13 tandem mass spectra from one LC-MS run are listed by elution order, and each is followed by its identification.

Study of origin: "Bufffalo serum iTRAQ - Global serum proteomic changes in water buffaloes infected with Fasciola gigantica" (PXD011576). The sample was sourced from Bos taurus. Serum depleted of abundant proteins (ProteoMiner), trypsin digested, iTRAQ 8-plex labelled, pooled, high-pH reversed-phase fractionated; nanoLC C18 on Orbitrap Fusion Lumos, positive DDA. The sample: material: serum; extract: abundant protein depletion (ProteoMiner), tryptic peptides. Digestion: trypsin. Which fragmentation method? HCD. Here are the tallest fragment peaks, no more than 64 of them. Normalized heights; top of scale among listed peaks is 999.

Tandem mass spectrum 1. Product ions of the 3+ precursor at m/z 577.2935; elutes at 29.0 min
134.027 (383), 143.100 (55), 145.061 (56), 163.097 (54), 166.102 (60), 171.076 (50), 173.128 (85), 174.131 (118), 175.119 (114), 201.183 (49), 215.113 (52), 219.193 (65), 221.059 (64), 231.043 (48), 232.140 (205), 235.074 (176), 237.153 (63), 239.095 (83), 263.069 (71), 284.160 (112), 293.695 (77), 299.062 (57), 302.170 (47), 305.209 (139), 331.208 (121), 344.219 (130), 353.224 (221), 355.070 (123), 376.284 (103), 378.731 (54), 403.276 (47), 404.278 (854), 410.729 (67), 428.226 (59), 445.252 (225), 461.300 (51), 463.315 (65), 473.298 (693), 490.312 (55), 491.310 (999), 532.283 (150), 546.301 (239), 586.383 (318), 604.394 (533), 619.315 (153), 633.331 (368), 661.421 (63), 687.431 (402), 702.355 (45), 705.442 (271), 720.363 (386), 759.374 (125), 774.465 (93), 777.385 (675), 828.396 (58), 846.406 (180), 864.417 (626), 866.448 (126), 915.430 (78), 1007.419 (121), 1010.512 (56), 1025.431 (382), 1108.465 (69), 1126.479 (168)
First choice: [+304.2054]-VSITC[+58.0055]SGSSSNIGR
ID confidence: 0.90
Peak identities:
y1 +R 175.119
y2 +G 232.140
y5 +SNI 546.301
y6 +S 633.331
y7 +S 720.363
y8 +G 777.385
y9 +S 864.417
y10 +C[+58.0055] 1025.431
y11 +T 1126.479
b1 +[+304.2054]-V 404.278
b2 +S 491.310
b3 +I 604.394
b4 +T 705.442
b7 +C[+58.0055]SG 1010.512
y2-NH3 215.113
y7-H2O 702.355
y8-H2O 759.374
y9-H2O 846.406
y10-H2O 1007.419
y11-H2O 1108.465
b2-H2O 473.298
b3-H2O 586.383
b4-H2O 687.431
a1 376.284
a2 463.315
int(SG) 145.061
int(TC[+58.0055]-CO) 235.074
int(TC[+58.0055]) 263.069
int(SIT-H2O) 284.160
int(SIT) 302.170

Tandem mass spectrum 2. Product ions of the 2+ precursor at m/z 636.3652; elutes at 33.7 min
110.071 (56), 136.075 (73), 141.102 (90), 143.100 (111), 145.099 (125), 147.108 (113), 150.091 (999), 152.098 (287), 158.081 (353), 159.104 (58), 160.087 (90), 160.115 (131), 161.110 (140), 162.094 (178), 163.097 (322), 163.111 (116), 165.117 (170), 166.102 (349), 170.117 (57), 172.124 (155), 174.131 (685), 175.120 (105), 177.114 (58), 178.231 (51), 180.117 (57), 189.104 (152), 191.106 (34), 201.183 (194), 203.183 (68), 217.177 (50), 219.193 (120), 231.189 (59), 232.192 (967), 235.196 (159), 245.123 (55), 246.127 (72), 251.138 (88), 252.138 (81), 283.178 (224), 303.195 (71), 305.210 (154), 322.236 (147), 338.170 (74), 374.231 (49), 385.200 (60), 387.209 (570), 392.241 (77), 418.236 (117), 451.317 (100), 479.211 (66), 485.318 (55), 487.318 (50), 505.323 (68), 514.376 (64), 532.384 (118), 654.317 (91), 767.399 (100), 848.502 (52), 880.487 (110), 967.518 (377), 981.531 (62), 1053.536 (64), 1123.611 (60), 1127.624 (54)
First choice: [iTRAQ8plex]-SLIYGATSR
ID confidence: 0.90
PTMs: an iTRAQ 8-plex tag on the N-terminus | Backbone bonds with an ion: 5 of 8 | Organism: Bos taurus | Order not fixed by the main ion series: G5-S8
Peak identities:
y1 +R 175.120
y5++ 246.127
y6 +Y 654.317
y7 +I 767.399
y8 +L 880.487
b1 +[iTRAQ8plex]-S 392.241
b2 +L 505.323
y2-NH3 245.123
b2-H2O 487.318
imm Y 136.075
tag ion 305.210

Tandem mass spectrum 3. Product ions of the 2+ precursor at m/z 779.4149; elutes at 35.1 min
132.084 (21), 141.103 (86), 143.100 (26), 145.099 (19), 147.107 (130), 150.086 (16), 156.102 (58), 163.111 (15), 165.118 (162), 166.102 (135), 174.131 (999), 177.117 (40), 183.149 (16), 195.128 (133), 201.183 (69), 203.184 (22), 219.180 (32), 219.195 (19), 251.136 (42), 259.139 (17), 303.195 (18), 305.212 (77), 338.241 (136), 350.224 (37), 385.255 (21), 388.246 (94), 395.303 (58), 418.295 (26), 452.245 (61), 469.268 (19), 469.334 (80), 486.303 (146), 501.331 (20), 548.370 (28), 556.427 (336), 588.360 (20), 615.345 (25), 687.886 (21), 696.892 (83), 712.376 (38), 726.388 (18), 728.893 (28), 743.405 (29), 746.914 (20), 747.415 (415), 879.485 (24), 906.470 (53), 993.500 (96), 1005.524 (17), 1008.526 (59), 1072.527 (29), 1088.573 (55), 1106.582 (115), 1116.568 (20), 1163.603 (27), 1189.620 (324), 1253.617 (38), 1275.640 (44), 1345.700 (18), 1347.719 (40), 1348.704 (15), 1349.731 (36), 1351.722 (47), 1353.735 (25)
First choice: [iTRAQ8plex]-M[Oxidation]LSYQEPLRT
ID confidence: 0.90
PTMs: an iTRAQ 8-plex tag on the N-terminus and oxidation on M1 | Backbone bonds with an ion: 6 of 9 | Organism: Bos taurus | Order not fixed by the main ion series: P7-T10
Peak identities:
y4 486.303
y5 +E 615.345
y6 +Q 743.405
y7 +Y 906.470
y8 +S 993.500
y9 +L 1106.582
b1 +[iTRAQ8plex]-M[Oxidation] 452.245
b6 1072.527
y2-NH3 259.139
y9-H2O 1088.573
b2-CH4SO 501.331
b5-CH4SO 879.485
b6-CH4SO 1008.526
precursor-CH4SO++ 747.415
tag ion 305.212

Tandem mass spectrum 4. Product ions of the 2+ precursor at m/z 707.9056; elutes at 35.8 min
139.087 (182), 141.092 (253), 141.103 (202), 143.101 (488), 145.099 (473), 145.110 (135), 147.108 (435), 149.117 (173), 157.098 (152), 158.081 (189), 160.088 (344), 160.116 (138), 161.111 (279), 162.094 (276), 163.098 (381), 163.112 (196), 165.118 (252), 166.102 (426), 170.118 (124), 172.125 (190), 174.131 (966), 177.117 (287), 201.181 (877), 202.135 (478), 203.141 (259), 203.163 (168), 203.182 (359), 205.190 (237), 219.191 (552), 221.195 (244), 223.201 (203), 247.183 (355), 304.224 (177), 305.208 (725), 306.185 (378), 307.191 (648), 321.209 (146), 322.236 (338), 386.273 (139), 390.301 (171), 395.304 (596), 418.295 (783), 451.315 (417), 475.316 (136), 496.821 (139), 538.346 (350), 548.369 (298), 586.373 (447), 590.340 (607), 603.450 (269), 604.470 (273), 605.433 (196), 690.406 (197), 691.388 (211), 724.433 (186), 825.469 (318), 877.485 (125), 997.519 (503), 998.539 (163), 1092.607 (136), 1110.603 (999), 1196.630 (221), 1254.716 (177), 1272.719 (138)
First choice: [iTRAQ8plex]-IGDTWSK[iTRAQ8plex]
ID confidence: 0.99
PTMs: an iTRAQ 8-plex tag on the N-terminus and an iTRAQ 8-plex tag on K7 | Backbone bonds with an ion: 6 of 6 | Organism: Bos taurus | Order not fixed by the main ion series: none
Peak identities:
y1 +K[iTRAQ8plex] 451.315
y2 +S 538.346
y4 +TW 825.469
y6 +GD 997.519
b1 +[iTRAQ8plex]-I 418.295
b2 +G 475.316
b3 +D 590.340
b4 +T 691.388
a1 390.301
tag ion 305.208

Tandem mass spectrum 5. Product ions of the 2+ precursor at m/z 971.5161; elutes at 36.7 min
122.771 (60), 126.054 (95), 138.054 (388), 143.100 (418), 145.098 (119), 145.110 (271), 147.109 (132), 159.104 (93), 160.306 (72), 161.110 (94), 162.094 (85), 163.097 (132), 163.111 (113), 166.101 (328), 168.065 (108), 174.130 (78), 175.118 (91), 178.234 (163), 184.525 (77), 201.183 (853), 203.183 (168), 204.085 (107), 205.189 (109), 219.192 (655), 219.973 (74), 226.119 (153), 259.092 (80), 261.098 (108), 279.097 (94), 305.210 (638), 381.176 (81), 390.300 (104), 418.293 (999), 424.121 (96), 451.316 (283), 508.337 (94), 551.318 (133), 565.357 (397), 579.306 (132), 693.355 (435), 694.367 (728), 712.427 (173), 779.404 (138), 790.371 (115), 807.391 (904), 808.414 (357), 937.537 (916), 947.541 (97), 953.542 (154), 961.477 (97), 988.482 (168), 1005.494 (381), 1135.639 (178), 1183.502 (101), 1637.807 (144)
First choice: [+304.2054]-LC[+58.0055]NNPTPQFGGK[+304.2054]
ID confidence: 0.90
Organism: Bos taurus
Peak identities:
y1 +K[+304.2054] 451.316
y2 +G 508.337
y3 +G 565.357
y4 +F 712.427
y6 +PQ 937.537
y8 +PT 1135.639
b1 +[+304.2054]-L 418.293
b2 +C[+58.0055] 579.306
b3 +N 693.355
b4 +N 807.391
b6 +PT 1005.494
b4-NH3 790.371
a1 390.300
a2 551.318
a4 779.404
int(PQ) 226.119
tag ion 305.210

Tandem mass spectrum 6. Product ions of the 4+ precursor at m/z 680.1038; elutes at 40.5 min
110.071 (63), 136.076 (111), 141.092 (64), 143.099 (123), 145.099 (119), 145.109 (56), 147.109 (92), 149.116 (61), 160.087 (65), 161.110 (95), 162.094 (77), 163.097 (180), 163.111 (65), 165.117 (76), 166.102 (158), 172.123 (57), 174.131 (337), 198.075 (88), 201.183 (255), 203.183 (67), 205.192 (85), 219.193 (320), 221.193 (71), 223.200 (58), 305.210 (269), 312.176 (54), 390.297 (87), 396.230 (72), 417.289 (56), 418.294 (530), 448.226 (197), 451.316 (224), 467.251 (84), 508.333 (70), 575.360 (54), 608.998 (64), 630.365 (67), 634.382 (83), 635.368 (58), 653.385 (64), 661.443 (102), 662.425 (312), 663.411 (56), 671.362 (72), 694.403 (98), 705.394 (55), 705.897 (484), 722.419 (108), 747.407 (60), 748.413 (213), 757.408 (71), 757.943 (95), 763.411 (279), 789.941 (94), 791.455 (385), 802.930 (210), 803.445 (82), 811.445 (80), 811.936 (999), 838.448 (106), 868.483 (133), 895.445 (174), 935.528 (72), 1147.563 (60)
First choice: [+304.2054]-ITDNM[+15.9949]FC[+58.0055]AGYK[+304.2054]PGEGK[+304.2054]
ID confidence: 0.90
Organism: Bos taurus
Peak identities:
y1 +K[+304.2054] 451.316
y2 +G 508.333
y4 +GE 694.403
y5 +P 791.455
y5++ 396.230
y8++ +GYK[+304.2054] 722.419
y9++ +A 757.943
y10++ +C[+58.0055] 838.448
b1 +[+304.2054]-I 418.294
b4 +TDN 748.413
b5 +M[+15.9949] 895.445
a1 390.297
imm Y 136.076
tag ion 305.210

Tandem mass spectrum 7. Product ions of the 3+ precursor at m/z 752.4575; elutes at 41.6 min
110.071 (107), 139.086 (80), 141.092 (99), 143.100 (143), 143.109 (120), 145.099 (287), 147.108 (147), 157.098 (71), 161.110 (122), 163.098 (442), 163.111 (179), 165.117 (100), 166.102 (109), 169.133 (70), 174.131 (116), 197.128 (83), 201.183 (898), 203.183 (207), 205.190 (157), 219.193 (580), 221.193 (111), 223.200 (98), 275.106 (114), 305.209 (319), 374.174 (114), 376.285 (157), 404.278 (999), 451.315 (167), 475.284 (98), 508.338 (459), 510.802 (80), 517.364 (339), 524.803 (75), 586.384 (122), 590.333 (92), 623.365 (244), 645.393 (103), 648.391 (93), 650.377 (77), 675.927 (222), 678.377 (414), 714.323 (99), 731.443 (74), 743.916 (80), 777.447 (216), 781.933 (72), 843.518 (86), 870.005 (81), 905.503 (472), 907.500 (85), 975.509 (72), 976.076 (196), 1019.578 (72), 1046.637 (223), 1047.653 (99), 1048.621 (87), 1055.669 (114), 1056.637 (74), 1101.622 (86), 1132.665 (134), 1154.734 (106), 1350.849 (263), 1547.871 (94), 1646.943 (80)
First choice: [+304.2054]-VIC[+58.0055]VQPVVK[+304.2054]DGK[+304.2054]
ID confidence: 0.90
Organism: Bos taurus
Peak identities:
y1 +K[+304.2054] 451.315
y2 +G 508.338
y3 +D 623.365
y4 +K[+304.2054] 1055.669
y5 +V 1154.734
y7 +PV 1350.849
y7++ 675.927
y10++ +C[+58.0055]VQ 870.005
b1 +[+304.2054]-V 404.278
b2 +I 517.364
b3 +C[+58.0055] 678.377
b4 +V 777.447
b5 +Q 905.503
b7 +PV 1101.622
y8-NH3++ 731.443
a1 376.285
a3 650.377
int(IC[+58.0055]V) 374.174
int(PVVK[+304.2054]D) 843.518
tag ion 305.209

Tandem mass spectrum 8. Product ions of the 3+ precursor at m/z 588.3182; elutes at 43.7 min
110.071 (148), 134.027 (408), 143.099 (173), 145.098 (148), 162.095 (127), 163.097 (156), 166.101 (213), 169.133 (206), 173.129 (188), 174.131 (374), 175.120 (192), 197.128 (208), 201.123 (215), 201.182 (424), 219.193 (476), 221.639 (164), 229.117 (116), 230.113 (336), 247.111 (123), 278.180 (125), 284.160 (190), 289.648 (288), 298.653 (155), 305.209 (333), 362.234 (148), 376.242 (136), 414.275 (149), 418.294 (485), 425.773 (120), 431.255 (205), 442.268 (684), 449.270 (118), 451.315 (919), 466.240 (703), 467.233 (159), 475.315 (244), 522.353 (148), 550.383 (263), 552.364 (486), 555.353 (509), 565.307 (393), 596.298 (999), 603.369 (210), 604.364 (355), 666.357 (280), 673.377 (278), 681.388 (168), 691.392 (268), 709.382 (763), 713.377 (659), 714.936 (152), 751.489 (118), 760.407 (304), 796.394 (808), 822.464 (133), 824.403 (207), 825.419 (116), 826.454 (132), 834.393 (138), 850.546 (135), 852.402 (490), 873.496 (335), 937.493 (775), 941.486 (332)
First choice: [+304.2054]-GSM[+15.9949]ILDIC[+58.0055]TK[+304.2054]
ID confidence: 0.90
Organism: Bos taurus
Peak identities:
y1 +K[+304.2054] 451.315
y2 +T 552.364
y3 +C[+58.0055] 713.377
y4 +I 826.454
y5 +D 941.486
b1 +[+304.2054]-G 362.234
b3 +SM[+15.9949] 596.298
b4 +I 709.382
b5 +L 822.464
b6 +D 937.493
b2-H2O 431.255
b6-CH4SO 873.496
a4 681.388
tag ion 305.209

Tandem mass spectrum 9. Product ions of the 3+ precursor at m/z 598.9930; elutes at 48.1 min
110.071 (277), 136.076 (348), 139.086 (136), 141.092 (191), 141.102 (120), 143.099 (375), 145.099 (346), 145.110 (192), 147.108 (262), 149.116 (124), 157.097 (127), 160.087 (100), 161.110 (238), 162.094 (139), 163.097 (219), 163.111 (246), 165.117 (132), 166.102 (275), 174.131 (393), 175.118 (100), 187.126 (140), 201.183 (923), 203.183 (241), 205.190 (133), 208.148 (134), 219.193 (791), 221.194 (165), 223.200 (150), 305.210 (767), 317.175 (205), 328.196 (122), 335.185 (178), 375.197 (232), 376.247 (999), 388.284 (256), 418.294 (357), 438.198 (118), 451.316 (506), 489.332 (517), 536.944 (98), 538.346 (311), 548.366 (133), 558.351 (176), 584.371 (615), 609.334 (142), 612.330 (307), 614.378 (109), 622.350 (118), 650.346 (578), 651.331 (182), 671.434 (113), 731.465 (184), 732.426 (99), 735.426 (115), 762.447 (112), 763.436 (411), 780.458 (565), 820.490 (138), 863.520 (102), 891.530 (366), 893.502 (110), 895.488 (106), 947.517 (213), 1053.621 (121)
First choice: [+304.2054]-IWLDDVHC[+58.0055]K[+304.2054]
ID confidence: 0.90
Organism: Bos taurus
Peak identities:
y1 +K[+304.2054] 451.316
y2 +C[+58.0055] 612.330
y3++ +H 375.197
b1 +[+304.2054]-I 418.294
b5 947.517
imm H 110.071
tag ion 305.210

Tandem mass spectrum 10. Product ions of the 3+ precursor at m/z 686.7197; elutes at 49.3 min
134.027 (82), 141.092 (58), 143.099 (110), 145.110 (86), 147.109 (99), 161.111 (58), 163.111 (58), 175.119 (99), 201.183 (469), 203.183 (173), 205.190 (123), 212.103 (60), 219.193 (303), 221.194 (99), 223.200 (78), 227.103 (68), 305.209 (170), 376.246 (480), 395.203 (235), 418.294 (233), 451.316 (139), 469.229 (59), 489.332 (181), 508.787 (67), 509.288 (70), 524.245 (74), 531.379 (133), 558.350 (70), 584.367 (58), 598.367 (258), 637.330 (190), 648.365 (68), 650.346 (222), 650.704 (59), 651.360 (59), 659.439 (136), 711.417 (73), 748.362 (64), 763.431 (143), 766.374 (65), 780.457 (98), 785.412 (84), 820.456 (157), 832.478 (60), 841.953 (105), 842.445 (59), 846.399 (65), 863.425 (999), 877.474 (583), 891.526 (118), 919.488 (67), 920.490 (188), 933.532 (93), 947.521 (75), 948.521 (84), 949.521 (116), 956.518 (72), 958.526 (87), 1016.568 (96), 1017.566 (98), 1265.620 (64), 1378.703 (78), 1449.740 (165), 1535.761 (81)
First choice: [+304.2054]-ALC[+58.0055]LK[+304.2054]PEIEYGR
ID confidence: 0.90
Peak identities:
y1 +R 175.119
y3 +YG 395.203
y4 +E 524.245
y5 +I 637.330
y6 +E 766.374
y7 +P 863.425
y8++ +K[+304.2054] 648.365
y10++ +C[+58.0055]L 785.412
y11++ +L 841.953
b1 +[+304.2054]-A 376.246
b2 +L 489.332
b3 +C[+58.0055] 650.346
b4 +L 763.431
b5++ +K[+304.2054] 598.367
b7++ +PE 711.417
b9++ +IE 832.478
y6-H2O 748.362
y7-NH3 846.399
int(PEIE) 469.229
tag ion 305.209

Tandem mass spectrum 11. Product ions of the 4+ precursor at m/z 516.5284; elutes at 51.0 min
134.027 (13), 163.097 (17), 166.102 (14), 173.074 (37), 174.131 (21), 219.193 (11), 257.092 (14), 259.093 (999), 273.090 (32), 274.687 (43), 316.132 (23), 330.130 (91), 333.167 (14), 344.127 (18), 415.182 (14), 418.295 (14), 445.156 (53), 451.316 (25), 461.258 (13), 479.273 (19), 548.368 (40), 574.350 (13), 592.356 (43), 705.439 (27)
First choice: [+304.2054]-SSLIC[+58.0055]QATDFSPK[+304.2054]
ID confidence: 0.90
Peak identities:
y1 +K[+304.2054] 451.316
y2 +P 548.368
y2++ 274.687
b2 +[+304.2054]-SS 479.273
b3 +L 592.356
b4 +I 705.439
b2-H2O 461.258
b3-H2O 574.350

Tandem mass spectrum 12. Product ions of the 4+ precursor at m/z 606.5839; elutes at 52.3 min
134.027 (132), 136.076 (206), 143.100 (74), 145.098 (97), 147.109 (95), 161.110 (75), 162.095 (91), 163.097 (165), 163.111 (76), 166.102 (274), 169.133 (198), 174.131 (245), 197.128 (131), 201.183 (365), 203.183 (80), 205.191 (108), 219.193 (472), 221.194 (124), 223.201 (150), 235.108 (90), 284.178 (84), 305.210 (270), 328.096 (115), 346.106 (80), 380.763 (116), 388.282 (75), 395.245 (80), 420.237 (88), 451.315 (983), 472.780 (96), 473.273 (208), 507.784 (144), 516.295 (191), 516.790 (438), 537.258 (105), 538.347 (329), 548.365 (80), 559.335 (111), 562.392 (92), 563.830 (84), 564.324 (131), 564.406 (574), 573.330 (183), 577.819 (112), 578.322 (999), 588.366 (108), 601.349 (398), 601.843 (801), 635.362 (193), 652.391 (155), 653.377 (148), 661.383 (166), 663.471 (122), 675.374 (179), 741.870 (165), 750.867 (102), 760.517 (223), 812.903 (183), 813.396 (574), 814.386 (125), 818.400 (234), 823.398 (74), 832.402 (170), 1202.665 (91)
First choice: [+304.2054]-C[+58.0055]AWK[+304.2054]PC[+58.0055]SYPVIK[+304.2054]
ID confidence: 0.90
Organism: Bos taurus
Peak identities:
y1 +K[+304.2054] 451.315
y2 +I 564.406
y3 +V 663.471
y4 +P 760.517
y4++ 380.763
y11+++ 653.377
b2 +[+304.2054]-C[+58.0055]A 537.258
b4++ +WK[+304.2054] 578.322
b7++ +PC[+58.0055]S 750.867
b8++ +Y 832.402
b7-H2O++ 741.870
b8-H2O++ 823.398
int(PC[+58.0055]S-H2O) 328.096
int(PC[+58.0055]S) 346.106
int(YPVI) 473.273
imm Y 136.076
tag ion 305.210

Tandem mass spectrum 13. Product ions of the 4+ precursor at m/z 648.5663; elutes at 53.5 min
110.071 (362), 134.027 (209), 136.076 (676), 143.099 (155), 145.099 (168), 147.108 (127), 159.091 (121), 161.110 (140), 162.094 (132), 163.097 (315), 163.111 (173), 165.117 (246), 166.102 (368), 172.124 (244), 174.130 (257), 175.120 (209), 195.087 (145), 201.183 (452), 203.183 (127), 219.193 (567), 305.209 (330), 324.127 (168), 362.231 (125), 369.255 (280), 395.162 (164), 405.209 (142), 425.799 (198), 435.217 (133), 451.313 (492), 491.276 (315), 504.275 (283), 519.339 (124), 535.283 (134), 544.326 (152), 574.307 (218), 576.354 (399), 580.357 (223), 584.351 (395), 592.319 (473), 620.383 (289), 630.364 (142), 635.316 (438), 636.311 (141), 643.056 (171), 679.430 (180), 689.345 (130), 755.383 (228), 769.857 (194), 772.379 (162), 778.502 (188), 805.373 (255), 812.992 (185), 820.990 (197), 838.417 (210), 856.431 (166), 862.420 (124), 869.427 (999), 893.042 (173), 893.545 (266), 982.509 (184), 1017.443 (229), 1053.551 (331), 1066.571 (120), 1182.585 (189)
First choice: [+304.2054]-GETYTC[+58.0055]VVGHEALPHMVTER
ID confidence: 0.90
Peak identities:
y1 +R 175.120
y3 +TE 405.209
y4 +V 504.275
y5 +M 635.316
y6 +H 772.379
y7 +P 869.427
y7++ 435.217
y8 +L 982.509
y9 +A 1053.551
y10 +E 1182.585
b1 +[+304.2054]-G 362.231
b2 +E 491.276
b3 +T 592.319
b4 +Y 755.383
b5 +T 856.431
b6 +C[+58.0055] 1017.443
b11++ 769.857
b12++ +A 805.373
b3-H2O 574.307
b5-H2O 838.417
int(GH) 195.087
int(GHE) 324.127
imm H 110.071
imm Y 136.076
tag ion 305.209